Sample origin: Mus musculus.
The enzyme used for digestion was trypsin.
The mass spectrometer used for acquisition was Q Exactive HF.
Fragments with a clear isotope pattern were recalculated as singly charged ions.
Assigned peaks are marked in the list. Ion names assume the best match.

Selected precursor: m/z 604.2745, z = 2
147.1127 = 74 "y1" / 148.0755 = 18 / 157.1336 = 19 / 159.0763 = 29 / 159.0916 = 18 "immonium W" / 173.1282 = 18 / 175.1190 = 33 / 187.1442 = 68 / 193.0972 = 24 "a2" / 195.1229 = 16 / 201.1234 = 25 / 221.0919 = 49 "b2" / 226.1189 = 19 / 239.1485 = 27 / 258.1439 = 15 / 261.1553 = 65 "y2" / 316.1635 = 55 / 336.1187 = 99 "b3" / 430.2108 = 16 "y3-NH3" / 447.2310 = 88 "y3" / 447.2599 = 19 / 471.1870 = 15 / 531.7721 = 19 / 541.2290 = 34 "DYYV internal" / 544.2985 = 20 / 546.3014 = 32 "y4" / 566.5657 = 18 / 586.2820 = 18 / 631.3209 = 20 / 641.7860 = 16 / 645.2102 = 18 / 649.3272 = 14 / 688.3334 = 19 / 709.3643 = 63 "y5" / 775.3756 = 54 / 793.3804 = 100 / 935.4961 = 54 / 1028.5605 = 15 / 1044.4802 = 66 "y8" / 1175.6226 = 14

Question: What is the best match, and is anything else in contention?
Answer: YGDYYVWNK
Confidence: 0.99
Other contenders: none found